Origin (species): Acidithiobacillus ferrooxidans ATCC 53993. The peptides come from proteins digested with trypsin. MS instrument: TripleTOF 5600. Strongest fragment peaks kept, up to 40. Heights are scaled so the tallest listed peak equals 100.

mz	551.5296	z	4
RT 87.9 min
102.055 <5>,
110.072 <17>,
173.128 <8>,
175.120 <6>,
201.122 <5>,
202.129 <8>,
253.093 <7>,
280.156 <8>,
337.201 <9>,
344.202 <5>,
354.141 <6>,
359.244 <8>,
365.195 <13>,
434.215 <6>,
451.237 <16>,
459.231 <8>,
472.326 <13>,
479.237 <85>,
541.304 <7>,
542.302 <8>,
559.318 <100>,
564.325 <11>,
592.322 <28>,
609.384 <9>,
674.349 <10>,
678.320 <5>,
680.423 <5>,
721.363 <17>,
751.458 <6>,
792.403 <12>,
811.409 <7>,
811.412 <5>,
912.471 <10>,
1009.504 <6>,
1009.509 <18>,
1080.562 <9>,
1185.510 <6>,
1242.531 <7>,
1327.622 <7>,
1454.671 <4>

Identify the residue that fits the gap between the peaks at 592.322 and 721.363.
The two peaks differ by 129.041; this matches glutamate (E), residue mass 129.043.

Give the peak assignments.
imm(E) = 102.055 | imm(H) = 110.072 | internal-TV-CO = 173.128 | y_1 = 175.120 | internal-TV = 201.122 | b_1 = 202.129 | internal-HD = 253.093 | a_2 = 337.201 | internal-THD = 354.141 | b_2 = 365.195 | a_3 = 451.237 | b_3 = 479.237 | y_5-H2O = 541.304 | y_5-NH3 = 542.302 | y_5 = 559.318 | a_4 = 564.325 | b_4 = 592.322 | y_6 = 674.349 | b_5 = 721.363 | b_6 = 792.403 | y_7 = 811.409 | y_9 = 1009.504

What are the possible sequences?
{"(itraq4)-GYNIEAMTVAPTHDPSISR": 0.99}